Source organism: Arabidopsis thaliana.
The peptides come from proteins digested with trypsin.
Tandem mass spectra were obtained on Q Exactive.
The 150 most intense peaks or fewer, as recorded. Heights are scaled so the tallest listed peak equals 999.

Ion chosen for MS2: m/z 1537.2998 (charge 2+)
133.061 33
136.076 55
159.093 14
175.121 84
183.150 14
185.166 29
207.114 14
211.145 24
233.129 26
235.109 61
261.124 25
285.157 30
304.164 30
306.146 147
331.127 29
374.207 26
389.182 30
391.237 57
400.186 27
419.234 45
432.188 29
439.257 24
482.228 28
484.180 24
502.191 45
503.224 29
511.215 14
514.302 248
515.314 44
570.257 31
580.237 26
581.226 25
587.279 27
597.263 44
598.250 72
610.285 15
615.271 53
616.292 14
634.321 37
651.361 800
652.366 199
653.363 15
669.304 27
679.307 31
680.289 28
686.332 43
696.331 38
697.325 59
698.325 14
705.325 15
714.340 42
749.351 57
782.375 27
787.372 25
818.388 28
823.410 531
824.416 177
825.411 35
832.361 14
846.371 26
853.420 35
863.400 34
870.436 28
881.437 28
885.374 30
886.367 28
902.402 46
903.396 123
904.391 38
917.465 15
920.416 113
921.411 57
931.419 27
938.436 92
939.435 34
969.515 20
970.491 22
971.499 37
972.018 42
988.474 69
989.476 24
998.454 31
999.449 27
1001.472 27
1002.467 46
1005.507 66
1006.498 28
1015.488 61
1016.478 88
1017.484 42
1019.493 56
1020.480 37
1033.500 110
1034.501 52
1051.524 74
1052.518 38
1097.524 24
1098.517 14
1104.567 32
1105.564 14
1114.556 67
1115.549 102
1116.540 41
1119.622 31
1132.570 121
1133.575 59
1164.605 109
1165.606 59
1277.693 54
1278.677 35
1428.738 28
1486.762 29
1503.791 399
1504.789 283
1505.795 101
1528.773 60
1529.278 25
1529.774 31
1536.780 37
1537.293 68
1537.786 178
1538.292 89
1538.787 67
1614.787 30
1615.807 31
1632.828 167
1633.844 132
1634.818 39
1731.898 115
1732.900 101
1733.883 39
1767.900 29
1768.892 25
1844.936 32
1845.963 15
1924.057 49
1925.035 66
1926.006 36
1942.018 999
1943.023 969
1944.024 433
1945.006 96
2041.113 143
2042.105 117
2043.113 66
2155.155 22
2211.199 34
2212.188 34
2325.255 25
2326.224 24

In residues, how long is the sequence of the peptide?
It contains 28 residues.

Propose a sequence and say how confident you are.
YAAISQDNGLVPIVEPEILLDGDHPIER (99%)

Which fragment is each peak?
175.121 → y(1)
304.164 → y(2)
514.302 → y(4)
651.361 → y(5)
823.410 → y(7)
938.436 → y(8)
1051.524 → y(9)
1164.605 → y(10)
1277.693 → y(11)
1503.791 → y(13)
1632.828 → y(14)
1731.898 → y(15)
1942.018 → y(17)
2041.113 → y(18)
2211.199 → y(20)
2325.255 → y(21)
235.109 → b(2)
306.146 → b(3)
419.234 → b(4)
634.321 → b(6)
749.351 → b(7)
863.400 → b(8)
920.416 → b(9)
1033.500 → b(10)
1132.570 → b(11)
1486.762 → y(13)-NH3
846.371 → b(8)-NH3
902.402 → b(9)-H2O
903.396 → b(9)-NH3
1015.488 → b(10)-H2O
1016.478 → b(10)-NH3
1114.556 → b(11)-H2O
1115.549 → b(11)-NH3
207.114 → a(2)
391.237 → a(4)
1005.507 → a(10)
1104.567 → a(11)
183.150 → int. PI-CO
211.145 → int. PI
285.157 → int. NGL
331.127 → int. SQD
400.186 → int. DNGL
439.257 → int. PIVE
136.076 → Imm-Y
652.366 → y(5) 13C
824.416 → y(7) 13C
921.411 → b(9) 13C
939.435 → y(8) 13C
1017.484 → b(10)-NH3 13C
1034.501 → b(10) 13C
1105.564 → a(11) 13C
1133.575 → b(11) 13C
1165.606 → y(10) 13C
1504.789 → y(13) 13C
1505.795 → y(13) 13C2
1633.844 → y(14) 13C
1732.900 → y(15) 13C
1943.023 → y(17) 13C
1944.024 → y(17) 13C2
2042.105 → y(18) 13C
2043.113 → y(18) 13C2
2212.188 → y(20) 13C

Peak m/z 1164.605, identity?
The peak at m/z 1164.605 comes from y(10), that is, the last 10 residues (LLDGDHPIER), charge 1+.

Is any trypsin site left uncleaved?
No site was missed.